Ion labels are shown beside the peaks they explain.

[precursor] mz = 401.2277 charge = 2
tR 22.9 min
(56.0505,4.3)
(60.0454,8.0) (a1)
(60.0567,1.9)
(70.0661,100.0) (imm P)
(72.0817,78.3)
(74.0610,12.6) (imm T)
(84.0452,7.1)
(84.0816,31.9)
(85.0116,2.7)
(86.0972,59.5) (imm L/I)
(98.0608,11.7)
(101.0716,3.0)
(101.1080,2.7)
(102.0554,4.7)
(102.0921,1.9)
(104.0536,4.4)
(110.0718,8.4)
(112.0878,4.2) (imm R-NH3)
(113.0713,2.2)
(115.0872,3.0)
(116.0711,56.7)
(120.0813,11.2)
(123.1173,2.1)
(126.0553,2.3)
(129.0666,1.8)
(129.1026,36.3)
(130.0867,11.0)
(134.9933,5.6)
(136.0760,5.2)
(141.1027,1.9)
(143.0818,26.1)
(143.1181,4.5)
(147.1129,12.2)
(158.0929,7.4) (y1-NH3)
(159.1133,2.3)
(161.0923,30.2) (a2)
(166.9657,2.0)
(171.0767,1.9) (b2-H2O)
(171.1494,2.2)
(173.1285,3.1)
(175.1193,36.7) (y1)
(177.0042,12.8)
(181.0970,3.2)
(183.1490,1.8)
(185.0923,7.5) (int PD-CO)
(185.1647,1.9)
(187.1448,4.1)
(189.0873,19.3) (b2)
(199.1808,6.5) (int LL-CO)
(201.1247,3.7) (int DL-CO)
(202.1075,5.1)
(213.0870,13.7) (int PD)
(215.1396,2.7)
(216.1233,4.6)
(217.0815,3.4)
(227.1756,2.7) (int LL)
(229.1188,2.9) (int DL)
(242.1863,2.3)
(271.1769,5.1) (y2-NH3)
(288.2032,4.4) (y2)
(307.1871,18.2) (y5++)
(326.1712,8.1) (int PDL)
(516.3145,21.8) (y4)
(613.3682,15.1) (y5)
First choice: STPDLLR
P(correct): 80%

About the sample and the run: The sample analysed here came from Homo sapiens. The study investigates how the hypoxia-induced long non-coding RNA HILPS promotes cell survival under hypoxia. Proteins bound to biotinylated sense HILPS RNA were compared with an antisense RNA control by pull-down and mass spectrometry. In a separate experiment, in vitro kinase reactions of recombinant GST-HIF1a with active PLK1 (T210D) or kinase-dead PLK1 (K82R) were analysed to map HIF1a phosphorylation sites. Sample conditions: material: in vitro kinase reaction (recombinant GST-HIF1a); treatment: kinase: PLK1 T210D (active). Digestion enzyme: trypsin. Fragment spectra were generated by HCD and measured on Q Exactive.